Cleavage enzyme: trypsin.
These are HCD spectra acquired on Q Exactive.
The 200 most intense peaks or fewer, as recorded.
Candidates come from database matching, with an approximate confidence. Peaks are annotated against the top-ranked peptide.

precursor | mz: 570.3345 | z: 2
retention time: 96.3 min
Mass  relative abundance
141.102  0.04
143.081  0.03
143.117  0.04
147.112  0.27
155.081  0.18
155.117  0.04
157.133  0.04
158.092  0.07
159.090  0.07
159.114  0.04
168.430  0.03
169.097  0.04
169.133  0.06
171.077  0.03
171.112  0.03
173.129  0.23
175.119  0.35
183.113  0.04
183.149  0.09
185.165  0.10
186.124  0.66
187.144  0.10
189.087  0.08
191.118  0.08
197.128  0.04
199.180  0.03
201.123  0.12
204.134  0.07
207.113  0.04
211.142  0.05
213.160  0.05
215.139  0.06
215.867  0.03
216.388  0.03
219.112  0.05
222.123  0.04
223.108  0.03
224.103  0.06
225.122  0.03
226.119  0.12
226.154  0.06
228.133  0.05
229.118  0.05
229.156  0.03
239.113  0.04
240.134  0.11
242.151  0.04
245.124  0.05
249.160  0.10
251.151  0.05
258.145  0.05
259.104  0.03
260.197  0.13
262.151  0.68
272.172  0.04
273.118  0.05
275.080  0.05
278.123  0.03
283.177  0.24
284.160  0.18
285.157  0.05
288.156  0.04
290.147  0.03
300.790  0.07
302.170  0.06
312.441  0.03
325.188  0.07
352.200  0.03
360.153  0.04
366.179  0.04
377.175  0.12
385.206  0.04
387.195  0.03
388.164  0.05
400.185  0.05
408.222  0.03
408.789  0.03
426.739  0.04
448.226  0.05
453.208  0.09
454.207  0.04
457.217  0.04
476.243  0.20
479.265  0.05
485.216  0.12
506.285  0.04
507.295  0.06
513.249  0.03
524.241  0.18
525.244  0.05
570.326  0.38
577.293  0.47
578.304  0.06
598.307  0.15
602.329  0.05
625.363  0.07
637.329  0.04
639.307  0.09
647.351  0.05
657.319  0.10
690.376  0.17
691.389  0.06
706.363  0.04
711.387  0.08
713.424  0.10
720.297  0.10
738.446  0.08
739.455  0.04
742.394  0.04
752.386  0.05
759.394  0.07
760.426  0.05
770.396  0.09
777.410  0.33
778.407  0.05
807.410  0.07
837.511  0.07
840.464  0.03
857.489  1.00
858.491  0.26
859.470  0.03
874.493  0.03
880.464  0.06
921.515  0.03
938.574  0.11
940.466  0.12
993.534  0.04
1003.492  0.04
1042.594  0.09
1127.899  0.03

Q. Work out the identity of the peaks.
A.
y1 +K: 147.112
y2 +I: 260.197
y5 +NC(+57.02)I: 647.351
y6 +L: 760.426
y7 +P: 857.489
y9 +GK: 1042.594
b2 +PG: 155.081
b3 +K: 283.177
b8: 880.464
b9 +I: 993.534
y7-NH3: 840.464
y7 iso1: 858.491

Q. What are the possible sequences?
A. PGKPLNC(+57.02)IIK - near certain